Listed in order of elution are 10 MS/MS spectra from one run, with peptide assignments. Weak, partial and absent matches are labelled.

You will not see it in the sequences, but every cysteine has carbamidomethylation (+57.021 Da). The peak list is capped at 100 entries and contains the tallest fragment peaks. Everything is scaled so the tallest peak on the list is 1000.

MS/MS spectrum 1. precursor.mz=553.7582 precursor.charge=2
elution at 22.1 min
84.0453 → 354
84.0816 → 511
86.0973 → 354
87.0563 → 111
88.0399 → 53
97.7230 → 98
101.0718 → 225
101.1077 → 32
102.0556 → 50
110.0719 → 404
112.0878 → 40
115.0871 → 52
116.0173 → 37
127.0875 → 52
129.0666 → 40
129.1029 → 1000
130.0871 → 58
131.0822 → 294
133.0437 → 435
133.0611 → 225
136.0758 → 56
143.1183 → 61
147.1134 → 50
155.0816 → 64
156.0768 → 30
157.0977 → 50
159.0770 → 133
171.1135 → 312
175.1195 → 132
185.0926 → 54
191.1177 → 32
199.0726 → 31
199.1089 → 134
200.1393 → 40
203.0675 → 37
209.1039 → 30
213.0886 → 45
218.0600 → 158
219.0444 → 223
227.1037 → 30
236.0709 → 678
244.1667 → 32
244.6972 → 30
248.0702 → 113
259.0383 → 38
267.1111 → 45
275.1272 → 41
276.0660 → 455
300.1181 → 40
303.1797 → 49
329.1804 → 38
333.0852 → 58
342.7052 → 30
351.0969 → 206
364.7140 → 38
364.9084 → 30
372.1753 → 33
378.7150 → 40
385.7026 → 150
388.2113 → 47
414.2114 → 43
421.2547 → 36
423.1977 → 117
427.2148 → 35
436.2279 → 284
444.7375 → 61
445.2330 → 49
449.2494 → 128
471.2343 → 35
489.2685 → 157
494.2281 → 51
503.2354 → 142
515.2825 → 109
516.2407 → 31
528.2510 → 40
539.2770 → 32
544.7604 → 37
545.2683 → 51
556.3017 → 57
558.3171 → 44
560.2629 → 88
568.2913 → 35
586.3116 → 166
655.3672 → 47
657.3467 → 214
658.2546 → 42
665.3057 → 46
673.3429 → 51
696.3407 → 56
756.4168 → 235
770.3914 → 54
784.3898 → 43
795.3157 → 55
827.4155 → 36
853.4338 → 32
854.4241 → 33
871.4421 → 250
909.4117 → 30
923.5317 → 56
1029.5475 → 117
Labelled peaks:
y2: 236.07
y3: 351.10
y6: 658.25
y7: 795.32
y9++: 503.24
b2: 199.11
b4: 449.25
b5: 586.31
b6: 657.35
b6++: 329.18
b7: 756.42
b7++: 378.72
b8: 871.44
b8++: 436.23
b9++: 516.24
y2-H2O: 218.06
y3-H2O: 333.09
y9-H2O++: 494.23
b5-H2O: 568.29
b8-H2O: 853.43
b8-H2O++: 427.21
a2: 171.11
a4: 421.25
a5: 558.32
p-H2O++: 544.76
int LHH: 388.21
int HAVD: 423.20
int HHAV: 445.23
int PLHHA: 556.30
int PLHHAV: 655.37
imm(L/I): 86.10
imm(D): 88.04
imm(H): 110.07
imm(C(cam)): 133.04
Possible sequences:
- TPLHHAVDCG (secure)

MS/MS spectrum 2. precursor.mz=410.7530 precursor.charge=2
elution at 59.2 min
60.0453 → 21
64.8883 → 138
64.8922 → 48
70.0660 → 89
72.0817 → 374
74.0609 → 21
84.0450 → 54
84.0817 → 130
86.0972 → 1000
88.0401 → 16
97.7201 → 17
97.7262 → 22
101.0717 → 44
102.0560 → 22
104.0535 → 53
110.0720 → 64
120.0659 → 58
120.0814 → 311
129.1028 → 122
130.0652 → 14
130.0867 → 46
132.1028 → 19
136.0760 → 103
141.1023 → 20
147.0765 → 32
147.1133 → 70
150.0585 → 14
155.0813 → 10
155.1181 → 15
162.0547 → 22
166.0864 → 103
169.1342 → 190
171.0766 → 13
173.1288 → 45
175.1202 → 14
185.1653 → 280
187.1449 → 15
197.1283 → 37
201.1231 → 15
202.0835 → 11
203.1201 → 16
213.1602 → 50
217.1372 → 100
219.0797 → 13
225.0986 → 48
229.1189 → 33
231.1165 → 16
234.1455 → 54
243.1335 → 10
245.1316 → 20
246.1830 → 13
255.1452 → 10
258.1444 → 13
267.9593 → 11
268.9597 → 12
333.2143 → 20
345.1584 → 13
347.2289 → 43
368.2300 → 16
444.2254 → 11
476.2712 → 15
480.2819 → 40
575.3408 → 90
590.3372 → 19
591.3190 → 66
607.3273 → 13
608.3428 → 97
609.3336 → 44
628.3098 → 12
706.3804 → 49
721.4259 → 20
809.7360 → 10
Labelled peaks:
y1: 147.11
y2: 246.18
y3: 333.21
y4: 480.28
y5: 608.34
y6: 721.43
b2: 213.16
y1-H2O: 129.10
y1-NH3: 130.09
y5-H2O: 590.34
y5-NH3: 591.32
a2: 185.17
imm(S): 60.05
imm(V): 72.08
imm(Q-NH3): 84.05
imm(K-NH3): 84.08
imm(L/I): 86.10
imm(Q): 101.07
imm(F): 120.08
Possible sequences:
- VIQFSVK (probable)

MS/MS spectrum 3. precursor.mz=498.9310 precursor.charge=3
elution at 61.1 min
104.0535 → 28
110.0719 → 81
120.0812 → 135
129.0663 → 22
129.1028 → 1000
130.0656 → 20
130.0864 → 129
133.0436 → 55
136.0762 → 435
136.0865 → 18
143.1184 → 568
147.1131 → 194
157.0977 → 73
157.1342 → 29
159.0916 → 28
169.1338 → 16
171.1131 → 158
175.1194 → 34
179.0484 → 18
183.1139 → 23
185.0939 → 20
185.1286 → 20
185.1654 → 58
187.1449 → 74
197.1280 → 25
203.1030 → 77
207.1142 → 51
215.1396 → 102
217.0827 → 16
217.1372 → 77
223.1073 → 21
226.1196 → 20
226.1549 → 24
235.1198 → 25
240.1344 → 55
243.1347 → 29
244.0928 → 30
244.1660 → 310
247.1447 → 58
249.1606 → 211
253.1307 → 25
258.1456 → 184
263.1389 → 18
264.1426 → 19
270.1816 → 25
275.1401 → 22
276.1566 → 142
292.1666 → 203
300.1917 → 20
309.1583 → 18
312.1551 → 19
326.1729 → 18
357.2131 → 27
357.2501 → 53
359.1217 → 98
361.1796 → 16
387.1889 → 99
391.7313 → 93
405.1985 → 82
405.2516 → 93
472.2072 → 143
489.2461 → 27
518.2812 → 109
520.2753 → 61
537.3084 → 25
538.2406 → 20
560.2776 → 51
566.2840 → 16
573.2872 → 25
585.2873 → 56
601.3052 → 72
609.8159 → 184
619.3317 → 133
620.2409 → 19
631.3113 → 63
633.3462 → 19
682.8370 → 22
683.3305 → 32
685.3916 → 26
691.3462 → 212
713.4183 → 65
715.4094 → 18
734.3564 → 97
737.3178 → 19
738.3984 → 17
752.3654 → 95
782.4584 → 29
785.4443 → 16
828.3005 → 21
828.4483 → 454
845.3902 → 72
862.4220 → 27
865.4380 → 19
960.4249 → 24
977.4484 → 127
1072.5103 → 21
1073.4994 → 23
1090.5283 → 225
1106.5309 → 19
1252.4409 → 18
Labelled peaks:
y1: 147.11
y2: 276.16
y3: 405.20
y3++: 203.10
y4: 518.28
y5: 619.33
y6: 734.36
y7: 862.42
y8: 977.45
y9: 1090.53
y10++: 609.82
y11++: 691.35
b3: 405.25
b8++: 489.25
y1-H2O: 129.10
y1-NH3: 130.09
y2-H2O: 258.15
y2-NH3++: 130.07
y3-H2O: 387.19
y7-NH3: 845.39
y8-NH3: 960.42
y9-H2O: 1072.51
y9-NH3: 1073.50
y11-NH3++: 682.84
b10-H2O++: 601.31
a2: 249.16
int KLD: 357.21
int DQD: 359.12
int LDQD: 472.21
int YKLD: 520.28
imm(Y): 136.08
Possible sequences:
- IYKLDQDTLEEK (secure)

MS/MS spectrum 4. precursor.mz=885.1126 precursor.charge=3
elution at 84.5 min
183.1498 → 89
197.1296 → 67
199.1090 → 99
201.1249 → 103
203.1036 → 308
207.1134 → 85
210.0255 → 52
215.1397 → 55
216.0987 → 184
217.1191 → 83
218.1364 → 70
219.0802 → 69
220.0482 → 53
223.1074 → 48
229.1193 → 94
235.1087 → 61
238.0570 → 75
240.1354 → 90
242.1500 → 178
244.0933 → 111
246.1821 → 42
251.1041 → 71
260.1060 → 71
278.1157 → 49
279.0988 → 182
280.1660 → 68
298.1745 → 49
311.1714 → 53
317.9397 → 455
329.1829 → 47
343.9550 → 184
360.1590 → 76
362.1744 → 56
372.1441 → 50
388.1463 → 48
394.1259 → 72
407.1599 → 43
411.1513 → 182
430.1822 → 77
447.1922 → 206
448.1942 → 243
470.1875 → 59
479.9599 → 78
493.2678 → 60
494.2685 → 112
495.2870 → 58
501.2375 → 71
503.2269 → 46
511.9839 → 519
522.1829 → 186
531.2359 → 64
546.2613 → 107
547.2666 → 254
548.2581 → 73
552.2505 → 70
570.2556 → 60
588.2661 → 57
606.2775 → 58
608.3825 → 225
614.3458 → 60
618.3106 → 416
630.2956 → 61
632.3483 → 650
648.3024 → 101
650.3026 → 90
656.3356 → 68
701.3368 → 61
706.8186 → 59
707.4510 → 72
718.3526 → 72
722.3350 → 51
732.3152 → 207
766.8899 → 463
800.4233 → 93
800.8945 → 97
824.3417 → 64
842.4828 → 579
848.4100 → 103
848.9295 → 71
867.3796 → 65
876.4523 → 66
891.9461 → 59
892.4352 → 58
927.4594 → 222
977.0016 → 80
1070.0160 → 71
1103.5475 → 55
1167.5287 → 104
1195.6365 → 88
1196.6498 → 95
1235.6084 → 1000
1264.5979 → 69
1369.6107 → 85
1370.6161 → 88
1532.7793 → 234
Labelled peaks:
y10: 1235.61
y10++: 618.31
y12++: 718.35
y13: 1532.78
y13++: 766.89
y14++: 848.41
y15++: 891.95
y16++: 927.46
y17++: 977.00
b5: 501.24
b6: 588.27
b7: 701.34
b8: 800.42
y7-NH3: 892.44
b3-H2O: 240.14
b6-H2O: 570.26
b11-H2O: 1103.55
int VPN: 311.17
int YPT: 362.17
int GSQD: 388.15
Possible sequences:
- IGSQDSLVASYPTVPNDEKNTYVR (probable)

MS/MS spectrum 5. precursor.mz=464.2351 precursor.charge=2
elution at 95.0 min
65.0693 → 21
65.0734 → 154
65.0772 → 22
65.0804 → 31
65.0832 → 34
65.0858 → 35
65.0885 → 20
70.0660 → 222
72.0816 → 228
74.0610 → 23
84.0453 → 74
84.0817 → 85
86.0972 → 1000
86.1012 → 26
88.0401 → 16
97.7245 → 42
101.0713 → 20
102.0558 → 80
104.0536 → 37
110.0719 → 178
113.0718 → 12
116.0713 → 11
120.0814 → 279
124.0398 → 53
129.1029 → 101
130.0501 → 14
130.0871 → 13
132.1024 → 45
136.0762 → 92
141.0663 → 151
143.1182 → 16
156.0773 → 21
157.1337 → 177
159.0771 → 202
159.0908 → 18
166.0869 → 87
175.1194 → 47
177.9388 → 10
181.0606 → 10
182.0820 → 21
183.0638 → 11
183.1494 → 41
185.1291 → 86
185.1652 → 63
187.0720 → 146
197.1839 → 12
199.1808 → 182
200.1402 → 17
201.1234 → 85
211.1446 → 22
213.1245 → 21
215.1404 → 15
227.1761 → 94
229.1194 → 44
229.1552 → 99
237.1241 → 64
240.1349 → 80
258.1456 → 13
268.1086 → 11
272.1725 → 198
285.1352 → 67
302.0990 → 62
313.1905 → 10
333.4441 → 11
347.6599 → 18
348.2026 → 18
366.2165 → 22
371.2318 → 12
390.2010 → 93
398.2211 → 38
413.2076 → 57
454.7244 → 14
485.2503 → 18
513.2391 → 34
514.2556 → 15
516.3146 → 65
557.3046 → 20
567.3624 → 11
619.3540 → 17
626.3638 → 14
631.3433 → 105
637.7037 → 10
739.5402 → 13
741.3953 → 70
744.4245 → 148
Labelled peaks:
y1: 132.10
y2: 229.16
y3: 366.22
y5: 626.36
y6: 741.40
b2: 187.07
b3: 302.10
y2-H2O: 211.14
y3-H2O: 348.20
a2: 159.08
int LFH: 398.22
imm(P): 70.07
imm(E-H2O): 84.05
imm(L/I): 86.10
imm(D): 88.04
imm(E): 102.06
imm(H): 110.07
imm(F): 120.08
Possible sequences:
- GEDLFHPL (uncertain)

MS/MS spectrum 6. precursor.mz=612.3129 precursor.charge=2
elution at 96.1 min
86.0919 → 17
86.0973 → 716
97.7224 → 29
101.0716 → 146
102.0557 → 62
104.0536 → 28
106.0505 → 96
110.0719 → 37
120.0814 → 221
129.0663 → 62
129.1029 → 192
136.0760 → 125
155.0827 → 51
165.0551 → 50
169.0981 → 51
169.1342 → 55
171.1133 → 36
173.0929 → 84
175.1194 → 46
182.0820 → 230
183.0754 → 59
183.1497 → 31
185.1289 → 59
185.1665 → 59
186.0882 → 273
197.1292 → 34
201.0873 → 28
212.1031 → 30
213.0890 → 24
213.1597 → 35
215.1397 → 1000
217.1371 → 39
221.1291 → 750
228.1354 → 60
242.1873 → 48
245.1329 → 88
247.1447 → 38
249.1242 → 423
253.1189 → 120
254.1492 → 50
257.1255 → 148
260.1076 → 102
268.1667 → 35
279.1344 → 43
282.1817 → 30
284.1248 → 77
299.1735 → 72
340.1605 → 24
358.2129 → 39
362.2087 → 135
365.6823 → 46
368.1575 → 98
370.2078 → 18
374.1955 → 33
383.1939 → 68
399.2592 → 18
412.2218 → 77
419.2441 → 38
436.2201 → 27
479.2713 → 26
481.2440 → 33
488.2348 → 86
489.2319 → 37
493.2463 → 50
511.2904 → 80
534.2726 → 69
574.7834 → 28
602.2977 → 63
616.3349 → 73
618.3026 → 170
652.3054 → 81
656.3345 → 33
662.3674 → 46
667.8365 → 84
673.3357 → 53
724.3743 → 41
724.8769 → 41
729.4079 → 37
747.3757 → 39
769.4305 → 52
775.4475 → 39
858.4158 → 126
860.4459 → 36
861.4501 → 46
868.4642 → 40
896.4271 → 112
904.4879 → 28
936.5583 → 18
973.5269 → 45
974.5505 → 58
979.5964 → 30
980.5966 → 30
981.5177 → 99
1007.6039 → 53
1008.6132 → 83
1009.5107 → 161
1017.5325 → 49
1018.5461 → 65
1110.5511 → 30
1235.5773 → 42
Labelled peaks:
y1: 182.08
y2: 253.12
b2: 260.11
b6: 602.30
b7: 673.34
b9: 858.42
imm(L/I): 86.10
imm(Q): 101.07
imm(Y): 136.08
Possible sequences:
- VCITGAAGQIAY (probable)

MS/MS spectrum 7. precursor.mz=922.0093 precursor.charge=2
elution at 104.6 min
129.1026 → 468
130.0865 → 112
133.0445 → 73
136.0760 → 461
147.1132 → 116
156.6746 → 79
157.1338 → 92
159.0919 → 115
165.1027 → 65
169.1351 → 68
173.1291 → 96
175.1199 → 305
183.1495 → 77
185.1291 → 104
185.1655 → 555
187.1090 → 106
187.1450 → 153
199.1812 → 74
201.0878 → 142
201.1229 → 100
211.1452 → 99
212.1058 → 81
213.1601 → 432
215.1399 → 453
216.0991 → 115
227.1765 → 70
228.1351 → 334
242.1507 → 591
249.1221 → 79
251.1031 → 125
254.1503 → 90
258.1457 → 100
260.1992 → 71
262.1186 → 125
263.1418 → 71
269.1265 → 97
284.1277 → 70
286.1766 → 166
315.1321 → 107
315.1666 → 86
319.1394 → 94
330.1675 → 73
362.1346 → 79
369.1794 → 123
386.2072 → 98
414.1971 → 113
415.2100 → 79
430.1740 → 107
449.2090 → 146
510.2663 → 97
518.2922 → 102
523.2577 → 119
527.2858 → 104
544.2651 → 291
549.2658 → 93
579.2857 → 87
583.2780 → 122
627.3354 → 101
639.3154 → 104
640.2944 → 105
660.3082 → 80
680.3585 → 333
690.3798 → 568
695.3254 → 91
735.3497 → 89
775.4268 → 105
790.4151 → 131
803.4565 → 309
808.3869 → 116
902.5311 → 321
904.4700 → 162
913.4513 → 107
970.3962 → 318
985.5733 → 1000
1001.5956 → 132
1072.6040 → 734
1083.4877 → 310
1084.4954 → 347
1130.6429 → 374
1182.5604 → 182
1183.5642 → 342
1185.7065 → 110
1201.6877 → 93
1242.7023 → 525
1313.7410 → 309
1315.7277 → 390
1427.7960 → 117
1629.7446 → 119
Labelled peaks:
y1: 147.11
y7: 690.38
y8: 803.46
y9: 902.53
y10: 1001.60
y11: 1130.64
y12: 1201.69
y13: 1315.73
b2: 185.13
b4: 414.20
b5: 527.29
y1-H2O: 129.10
y1-NH3: 130.09
y2-NH3: 201.12
a2: 157.13
a4: 386.21
Possible sequences:
- LADNLNAEVVLGSVQTAK as its M+1 isotope (secure)

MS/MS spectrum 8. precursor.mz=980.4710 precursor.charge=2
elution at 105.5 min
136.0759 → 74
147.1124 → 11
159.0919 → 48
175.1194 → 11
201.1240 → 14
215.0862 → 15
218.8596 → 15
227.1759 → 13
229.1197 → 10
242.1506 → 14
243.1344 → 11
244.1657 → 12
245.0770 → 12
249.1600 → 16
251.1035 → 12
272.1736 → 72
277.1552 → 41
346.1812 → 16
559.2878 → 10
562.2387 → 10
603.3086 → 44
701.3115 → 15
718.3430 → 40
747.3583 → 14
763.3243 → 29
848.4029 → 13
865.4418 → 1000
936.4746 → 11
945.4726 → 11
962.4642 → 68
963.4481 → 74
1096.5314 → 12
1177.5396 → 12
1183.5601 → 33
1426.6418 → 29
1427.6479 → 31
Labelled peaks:
y1: 175.12
y2: 272.17
y5: 559.29
y7: 747.36
y8: 848.40
y10: 1096.53
y11: 1183.56
y13: 1426.64
b3: 346.18
b2-H2O: 215.09
imm(W): 159.09
y13 iso1: 1427.65
Possible sequences:
- MTLWDQSFTTSTGTEPR as its M+2 isotope (probable)

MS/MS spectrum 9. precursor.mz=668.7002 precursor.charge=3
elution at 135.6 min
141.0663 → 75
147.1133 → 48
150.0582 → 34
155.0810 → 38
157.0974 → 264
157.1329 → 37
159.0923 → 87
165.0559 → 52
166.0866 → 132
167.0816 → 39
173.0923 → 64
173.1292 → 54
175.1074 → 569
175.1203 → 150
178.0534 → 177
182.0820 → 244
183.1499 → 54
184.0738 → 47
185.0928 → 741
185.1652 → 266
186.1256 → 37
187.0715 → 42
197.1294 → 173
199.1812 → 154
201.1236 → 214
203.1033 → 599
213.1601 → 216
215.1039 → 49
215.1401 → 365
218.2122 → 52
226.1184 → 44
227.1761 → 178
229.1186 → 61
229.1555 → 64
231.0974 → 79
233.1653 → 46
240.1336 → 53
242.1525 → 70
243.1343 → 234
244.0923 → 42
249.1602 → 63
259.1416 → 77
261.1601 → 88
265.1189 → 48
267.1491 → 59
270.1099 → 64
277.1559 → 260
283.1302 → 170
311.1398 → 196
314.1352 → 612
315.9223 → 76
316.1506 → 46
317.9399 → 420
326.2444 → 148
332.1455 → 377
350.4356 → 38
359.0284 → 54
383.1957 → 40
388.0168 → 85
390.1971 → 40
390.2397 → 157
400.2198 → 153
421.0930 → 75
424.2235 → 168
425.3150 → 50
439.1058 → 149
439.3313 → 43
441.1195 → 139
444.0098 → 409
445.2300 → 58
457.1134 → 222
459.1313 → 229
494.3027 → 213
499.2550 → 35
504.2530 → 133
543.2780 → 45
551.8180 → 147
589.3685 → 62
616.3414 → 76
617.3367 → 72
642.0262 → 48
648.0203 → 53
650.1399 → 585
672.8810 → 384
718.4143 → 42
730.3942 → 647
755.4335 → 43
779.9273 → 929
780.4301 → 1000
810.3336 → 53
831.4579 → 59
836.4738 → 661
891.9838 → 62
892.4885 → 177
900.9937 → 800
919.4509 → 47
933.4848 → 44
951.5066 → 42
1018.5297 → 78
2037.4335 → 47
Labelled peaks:
y1: 175.12
y5: 589.37
y6: 718.41
y8++: 494.30
y9++: 551.82
y10++: 616.34
y11++: 672.88
y12++: 730.39
y13++: 779.93
y14++: 836.47
y15++: 900.99
y16++: 951.51
b2: 203.10
b3: 332.15
b4: 445.23
y2-NH3: 259.14
y3-H2O++: 186.13
y15-H2O++: 891.98
y15-NH3++: 892.49
b2-H2O: 185.09
b3-H2O: 314.14
a2: 175.11
int SL-CO: 173.13
int IV-CO: 185.17
int IT-H2O: 197.13
int LI-CO: 199.18
int SL: 201.12
int IV: 213.16
int VD: 215.10
int IT: 215.14
int LI: 227.18
int DI: 229.12
int TE: 231.10
int EI: 243.13
y13++ iso1: 780.43
Possible sequences:
- TTEIVDIEDRLESLITR as its M+1 isotope (secure)

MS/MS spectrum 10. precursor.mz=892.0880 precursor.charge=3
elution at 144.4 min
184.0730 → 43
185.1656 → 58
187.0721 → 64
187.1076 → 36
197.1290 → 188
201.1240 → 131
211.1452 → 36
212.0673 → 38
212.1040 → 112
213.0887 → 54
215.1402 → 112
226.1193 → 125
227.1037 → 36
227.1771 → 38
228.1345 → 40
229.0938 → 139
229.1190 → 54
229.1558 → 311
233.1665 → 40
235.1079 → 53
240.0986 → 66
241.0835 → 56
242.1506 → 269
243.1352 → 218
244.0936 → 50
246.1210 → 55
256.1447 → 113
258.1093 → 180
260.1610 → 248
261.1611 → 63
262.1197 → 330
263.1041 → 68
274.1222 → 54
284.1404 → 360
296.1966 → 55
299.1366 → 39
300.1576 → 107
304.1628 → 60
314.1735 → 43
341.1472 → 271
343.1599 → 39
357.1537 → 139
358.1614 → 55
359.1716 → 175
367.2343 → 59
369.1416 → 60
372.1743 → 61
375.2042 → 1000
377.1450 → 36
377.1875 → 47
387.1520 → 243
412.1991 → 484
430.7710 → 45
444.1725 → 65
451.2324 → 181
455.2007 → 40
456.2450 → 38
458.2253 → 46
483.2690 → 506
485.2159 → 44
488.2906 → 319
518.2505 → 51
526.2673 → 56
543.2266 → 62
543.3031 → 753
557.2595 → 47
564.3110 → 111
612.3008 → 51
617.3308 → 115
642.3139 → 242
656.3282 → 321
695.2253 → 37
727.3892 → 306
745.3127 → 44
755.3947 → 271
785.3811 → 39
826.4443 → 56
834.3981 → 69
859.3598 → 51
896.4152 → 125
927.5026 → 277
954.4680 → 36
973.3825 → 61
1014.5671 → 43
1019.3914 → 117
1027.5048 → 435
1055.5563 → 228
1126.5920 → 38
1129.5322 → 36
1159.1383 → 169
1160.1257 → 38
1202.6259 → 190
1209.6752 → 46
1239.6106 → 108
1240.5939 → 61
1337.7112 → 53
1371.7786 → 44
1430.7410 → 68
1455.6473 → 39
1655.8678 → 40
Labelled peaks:
y2: 304.16
y3: 451.23
y3++: 226.12
y4: 564.31
y6: 826.44
y7: 927.50
y8: 1055.56
y9: 1202.63
y11: 1430.74
b2: 258.11
b3: 387.15
b6: 745.31
b8: 1019.39
b2-H2O: 240.10
b2-NH3: 241.08
b3-H2O: 369.14
Possible sequences:
- QEEPFNCNPQDLFQTVYLFER (secure)

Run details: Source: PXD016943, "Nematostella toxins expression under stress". The biological source of the sample is Nematostella vectensis. Protease for the digest: trypsin. Fragmentation: HCD; instrument: Q Exactive.